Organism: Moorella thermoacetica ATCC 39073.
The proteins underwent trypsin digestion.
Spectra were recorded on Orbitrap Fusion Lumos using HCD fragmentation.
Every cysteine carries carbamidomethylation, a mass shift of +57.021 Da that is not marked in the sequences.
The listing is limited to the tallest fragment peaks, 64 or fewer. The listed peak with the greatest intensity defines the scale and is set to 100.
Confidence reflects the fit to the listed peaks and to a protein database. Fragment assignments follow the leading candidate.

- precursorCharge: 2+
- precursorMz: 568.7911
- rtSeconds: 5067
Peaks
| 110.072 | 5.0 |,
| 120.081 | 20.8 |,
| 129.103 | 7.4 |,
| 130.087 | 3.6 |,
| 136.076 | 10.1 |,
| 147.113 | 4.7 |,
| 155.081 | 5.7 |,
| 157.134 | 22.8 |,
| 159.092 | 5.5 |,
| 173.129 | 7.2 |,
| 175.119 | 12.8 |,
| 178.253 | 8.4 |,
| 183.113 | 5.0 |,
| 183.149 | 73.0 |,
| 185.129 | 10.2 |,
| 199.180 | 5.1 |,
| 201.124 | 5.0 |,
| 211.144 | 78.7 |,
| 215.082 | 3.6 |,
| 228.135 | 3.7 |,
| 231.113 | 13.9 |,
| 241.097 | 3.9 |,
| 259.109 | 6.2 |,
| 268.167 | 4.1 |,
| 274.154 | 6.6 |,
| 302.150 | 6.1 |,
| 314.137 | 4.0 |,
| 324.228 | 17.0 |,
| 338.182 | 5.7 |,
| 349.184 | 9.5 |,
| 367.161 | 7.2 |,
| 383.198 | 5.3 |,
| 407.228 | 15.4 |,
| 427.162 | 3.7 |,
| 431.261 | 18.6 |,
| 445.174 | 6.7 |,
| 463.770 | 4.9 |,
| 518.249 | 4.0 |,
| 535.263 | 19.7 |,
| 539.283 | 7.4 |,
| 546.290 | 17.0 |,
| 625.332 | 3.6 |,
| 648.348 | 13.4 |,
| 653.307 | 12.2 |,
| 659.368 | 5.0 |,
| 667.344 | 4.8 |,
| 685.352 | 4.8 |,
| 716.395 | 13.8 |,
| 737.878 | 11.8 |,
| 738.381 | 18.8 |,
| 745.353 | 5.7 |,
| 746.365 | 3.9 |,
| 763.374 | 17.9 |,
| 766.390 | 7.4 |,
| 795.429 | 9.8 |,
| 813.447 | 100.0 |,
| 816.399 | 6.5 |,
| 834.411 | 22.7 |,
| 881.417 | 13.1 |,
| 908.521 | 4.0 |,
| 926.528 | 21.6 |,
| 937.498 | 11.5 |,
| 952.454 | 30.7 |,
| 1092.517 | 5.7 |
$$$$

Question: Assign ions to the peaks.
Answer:
m/z 175.119: y1
m/z 338.182: y2
m/z 653.307: y4
m/z 766.390: y5
m/z 881.417: y6
m/z 952.454: y7
m/z 185.129: b2
m/z 157.134: a2
m/z 136.076: immonium Y
m/z 159.092: immonium W

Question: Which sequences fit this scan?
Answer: ALADLWEYR
Match probability: 99%

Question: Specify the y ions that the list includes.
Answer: y1, y2, y4, y5, y6 and y7.

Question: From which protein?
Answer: Dissimilatory sulfite reductase alpha subunit (Moth_1601, Q2RI32), residues 152 to 160 (shared; other genes: 1).

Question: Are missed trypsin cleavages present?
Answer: No.

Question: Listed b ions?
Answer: b2.